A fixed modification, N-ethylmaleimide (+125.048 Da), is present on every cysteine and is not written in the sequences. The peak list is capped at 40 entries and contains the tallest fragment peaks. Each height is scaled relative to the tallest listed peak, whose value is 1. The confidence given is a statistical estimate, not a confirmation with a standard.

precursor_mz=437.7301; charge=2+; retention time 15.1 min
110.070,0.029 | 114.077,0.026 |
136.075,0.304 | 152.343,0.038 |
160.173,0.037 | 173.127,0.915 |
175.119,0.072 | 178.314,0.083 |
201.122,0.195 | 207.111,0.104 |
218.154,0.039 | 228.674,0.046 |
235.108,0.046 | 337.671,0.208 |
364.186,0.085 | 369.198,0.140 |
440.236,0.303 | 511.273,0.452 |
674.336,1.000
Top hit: SIYAAGHR (prob. 99%)
Mods: none
Theoretical neutral mass: 873.4457 Da
Error: -0.1 ppm
Annotation:
110.070,0.029 <imm H> | 114.077,0.026 <unknown> |
136.075,0.304 <imm Y> | 152.343,0.038 <unknown> |
160.173,0.037 <unknown> | 173.127,0.915 <a2> |
175.119,0.072 <y1> | 178.314,0.083 <unknown> |
201.122,0.195 <b2> | 207.111,0.104 <internal YA-CO> |
218.154,0.039 <unknown> | 228.674,0.046 <unknown> |
235.108,0.046 <internal YA> | 337.671,0.208 <y6²⁺> |
364.186,0.085 <b3> | 369.198,0.140 <y3> |
440.236,0.303 <y4> | 511.273,0.452 <y5> |
674.336,1.000 <y6>

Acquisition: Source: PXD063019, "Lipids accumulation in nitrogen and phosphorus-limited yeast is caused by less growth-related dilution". The study's record names Yarrowia lipolytica and Rhodotorula toruloides. Sample conditions: strain: IFO0880; material: cells; method: label-free data-dependent acquisition, Orbitrap Fusion Lumos. The digest was prepared with trypsin. Spectra were acquired by HCD fragmentation.